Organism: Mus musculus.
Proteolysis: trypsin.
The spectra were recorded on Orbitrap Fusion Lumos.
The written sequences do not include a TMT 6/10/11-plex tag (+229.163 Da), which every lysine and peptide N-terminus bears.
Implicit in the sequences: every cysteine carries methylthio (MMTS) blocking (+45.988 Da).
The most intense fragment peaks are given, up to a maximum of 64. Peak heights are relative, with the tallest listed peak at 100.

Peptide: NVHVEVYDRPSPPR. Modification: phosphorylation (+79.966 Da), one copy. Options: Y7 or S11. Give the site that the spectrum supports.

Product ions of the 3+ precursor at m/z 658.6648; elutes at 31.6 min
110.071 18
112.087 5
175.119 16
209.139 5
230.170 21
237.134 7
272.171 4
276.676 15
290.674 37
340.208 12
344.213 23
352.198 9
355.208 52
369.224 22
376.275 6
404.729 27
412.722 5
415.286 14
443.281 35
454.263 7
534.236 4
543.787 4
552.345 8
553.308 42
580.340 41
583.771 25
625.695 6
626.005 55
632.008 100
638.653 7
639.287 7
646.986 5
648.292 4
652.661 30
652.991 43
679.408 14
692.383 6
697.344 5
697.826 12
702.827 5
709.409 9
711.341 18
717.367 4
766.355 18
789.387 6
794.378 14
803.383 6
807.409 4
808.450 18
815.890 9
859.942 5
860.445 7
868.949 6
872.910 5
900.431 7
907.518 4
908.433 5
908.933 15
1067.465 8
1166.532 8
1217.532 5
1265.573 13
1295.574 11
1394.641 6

The peptide is NVHVEVY(+79.97)DRPSPPR; the site is Y7. Checked against y6(2+) at 355.208, y5 at 553.308 and b9(2+) at 711.341: Y7 fits, no fit for S11.

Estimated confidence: firm
Annotation:
* 175.119 = y1
* 272.171 = y2
* 369.224 = y3
* 553.308 = y5
* 709.409 = y6
* 355.208 = y6(2+)
* 412.722 = y7(2+)
* 1067.465 = y8
* 534.236 = y8(2+)
* 1166.532 = y9
* 583.771 = y9(2+)
* 1295.574 = y10
* 648.292 = y10(2+)
* 1394.641 = y11
* 697.826 = y11(2+)
* 766.355 = y12(2+)
* 815.890 = y13(2+)
* 344.213 = b1
* 443.281 = b2
* 580.340 = b3
* 290.674 = b3(2+)
* 679.408 = b4
* 340.208 = b4(2+)
* 808.450 = b5
* 404.729 = b5(2+)
* 907.518 = b6
* 454.263 = b6(2+)
* 1265.573 = b8
* 711.341 = b9(2+)
* 803.383 = b11(2+)
* 900.431 = b13(2+)
* 352.198 = y3-NH3
* 692.383 = y6-NH3
* 807.409 = y7-NH3
* 639.287 = y10-H2O(2+)
* 702.827 = b9-NH3(2+)
* 794.378 = b11-H2O(2+)
* 415.286 = a2
* 552.345 = a3
* 626.005 = parent-H3PO4(3+)
* 652.661 = parent-H2O(3+)
* 652.991 = parent-NH3(3+)
* 209.139 = internal-VH-CO
* 237.134 = internal-VH
* 110.071 = H immonium
* 112.087 = R-NH3 immonium
* 230.170 = whole tag